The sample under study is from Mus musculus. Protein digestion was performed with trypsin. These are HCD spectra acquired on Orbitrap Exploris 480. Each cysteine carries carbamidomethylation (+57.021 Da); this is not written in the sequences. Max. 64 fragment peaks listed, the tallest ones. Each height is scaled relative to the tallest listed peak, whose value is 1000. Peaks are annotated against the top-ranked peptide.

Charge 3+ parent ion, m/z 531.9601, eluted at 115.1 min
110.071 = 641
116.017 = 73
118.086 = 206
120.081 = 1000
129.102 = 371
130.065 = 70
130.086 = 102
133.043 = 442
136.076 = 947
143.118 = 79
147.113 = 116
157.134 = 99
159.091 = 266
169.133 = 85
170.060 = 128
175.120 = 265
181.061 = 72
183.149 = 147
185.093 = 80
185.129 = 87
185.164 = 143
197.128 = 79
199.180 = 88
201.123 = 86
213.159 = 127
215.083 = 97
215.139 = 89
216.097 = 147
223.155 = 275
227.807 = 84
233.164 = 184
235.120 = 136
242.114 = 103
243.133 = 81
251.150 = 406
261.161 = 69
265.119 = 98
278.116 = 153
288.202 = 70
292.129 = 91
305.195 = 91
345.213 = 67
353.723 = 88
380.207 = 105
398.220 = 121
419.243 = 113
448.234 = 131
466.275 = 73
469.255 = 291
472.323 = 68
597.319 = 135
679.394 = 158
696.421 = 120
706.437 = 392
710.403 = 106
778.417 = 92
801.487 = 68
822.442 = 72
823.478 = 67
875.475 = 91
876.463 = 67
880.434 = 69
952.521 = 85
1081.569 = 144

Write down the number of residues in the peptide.
Residue count: 13.

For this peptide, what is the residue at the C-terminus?
Residue: arginine (R).

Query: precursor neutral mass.
Using (m/z − 1.00728) × 3, the mass is 1592.858 Da.

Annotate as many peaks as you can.
- y1, 175.120
- y3, 466.275
- y4, 597.319
- y5, 710.403
- y6, 823.478
- y7, 952.521
- y8, 1081.569
- b2, 216.097
- immonium Y, 136.076

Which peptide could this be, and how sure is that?
SQALIEELLMYKR (99%)

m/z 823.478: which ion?
The ion observed at m/z 823.478 is y6. It represents the last 6 residues (LLMYKR), charge 1+.

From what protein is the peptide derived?
Regulation of nuclear pre-mRNA domain-containing protein 2 (Rprd2, Q6NXI6), residues 208 to 220.

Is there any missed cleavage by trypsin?
1, C-terminal to K12.